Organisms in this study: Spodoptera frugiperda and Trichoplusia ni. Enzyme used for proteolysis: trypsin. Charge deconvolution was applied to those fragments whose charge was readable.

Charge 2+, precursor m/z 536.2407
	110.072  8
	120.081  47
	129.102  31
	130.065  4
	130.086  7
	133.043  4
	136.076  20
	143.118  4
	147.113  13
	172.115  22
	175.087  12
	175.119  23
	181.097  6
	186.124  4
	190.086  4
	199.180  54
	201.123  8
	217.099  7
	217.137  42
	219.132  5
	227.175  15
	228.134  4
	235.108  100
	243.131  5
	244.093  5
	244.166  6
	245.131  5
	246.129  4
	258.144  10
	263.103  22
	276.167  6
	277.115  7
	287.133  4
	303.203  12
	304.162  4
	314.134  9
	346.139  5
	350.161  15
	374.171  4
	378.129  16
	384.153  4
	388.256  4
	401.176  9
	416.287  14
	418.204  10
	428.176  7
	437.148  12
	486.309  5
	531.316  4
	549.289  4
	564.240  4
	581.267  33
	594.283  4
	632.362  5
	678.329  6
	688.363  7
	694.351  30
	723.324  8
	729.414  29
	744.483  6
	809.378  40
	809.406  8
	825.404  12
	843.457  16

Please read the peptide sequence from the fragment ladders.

Precursor: m/z 536.2407; charge: 2+; neutral mass: 1070.467 Da.

y-ion series, C-terminus onward, starting at 19.018 (water plus a proton):
y1 175.119: +156.101 = R
y2 304.162: +129.043 = E
y3 418.204: +114.042 = N
y4 581.267: +163.063 = Y
y5 694.351: +113.084 = L/I
y6 809.378: +115.027 = D
MH+ - last y ion: 262.10 = a gap, perhaps D + F, or M + M

We read the b series from the N-terminus, starting from a proton (1.007):
b2 263.103: +262.096 = a gap, perhaps D + F, or M + M
b3 378.129: +115.026 = D

Sequence with mass gaps: [262.096 Da]DLYNER. L stands for leucine or isoleucine, which have the same mass.

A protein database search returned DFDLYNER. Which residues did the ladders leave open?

DF weighs 262.095, for the gap of 262.096.
Total: 1070.467 Da calculated, 1070.467 Da from the precursor.

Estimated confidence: 0.99
Matched peaks: y1 at 175.12, y2 at 304.16, y3 at 418.20, y4 at 581.27, y5 at 694.35, y6 at 809.38, b2 at 263.10, b3 at 378.13, y2-NH3 at 287.13, y3-NH3 at 401.18, y4-NH3 at 564.24, a2 at 235.11, NE internal at 244.09, imm. F at 120.08, imm. Y at 136.08